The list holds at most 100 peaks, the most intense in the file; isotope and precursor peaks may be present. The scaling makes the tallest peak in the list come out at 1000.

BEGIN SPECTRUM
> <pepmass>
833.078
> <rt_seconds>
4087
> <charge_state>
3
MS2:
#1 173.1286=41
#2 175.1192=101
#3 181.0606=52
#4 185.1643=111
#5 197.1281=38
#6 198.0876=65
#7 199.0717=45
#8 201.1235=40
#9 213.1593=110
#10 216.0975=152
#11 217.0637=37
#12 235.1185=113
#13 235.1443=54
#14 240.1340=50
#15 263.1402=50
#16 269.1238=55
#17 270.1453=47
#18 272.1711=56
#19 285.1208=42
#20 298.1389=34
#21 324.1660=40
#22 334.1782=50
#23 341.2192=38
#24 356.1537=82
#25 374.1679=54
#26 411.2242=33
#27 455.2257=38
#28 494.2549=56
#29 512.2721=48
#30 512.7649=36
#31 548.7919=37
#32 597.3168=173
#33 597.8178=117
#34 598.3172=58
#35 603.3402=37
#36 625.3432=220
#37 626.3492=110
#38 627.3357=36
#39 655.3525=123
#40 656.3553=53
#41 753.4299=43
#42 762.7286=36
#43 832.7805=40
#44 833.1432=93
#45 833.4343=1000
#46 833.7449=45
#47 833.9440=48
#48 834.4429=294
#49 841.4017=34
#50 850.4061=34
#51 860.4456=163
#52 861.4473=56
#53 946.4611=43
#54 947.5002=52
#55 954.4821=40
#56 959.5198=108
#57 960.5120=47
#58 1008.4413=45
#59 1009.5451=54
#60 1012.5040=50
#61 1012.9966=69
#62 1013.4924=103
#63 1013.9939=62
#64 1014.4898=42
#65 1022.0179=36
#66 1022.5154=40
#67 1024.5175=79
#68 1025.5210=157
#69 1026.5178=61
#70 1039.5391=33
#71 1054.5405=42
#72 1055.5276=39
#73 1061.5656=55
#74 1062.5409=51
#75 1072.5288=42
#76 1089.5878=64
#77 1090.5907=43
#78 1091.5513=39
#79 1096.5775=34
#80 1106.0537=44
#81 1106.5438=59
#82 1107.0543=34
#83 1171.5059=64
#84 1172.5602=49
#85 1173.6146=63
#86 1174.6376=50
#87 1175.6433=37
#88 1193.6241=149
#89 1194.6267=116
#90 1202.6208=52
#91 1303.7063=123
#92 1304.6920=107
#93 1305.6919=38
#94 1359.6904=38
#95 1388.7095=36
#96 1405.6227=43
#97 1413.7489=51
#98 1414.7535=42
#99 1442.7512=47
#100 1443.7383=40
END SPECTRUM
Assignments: nothing assigned
Matches: unidentified
Measured neutral mass: 2496.212 Da

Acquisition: Sample source (organism): Homo sapiens. Sample details: material: wound fluid; clinical group: fingertip amputation wound; treatment: silicone finger cap. Proteins were digested with trypsin. The instrument was Q Exactive HF.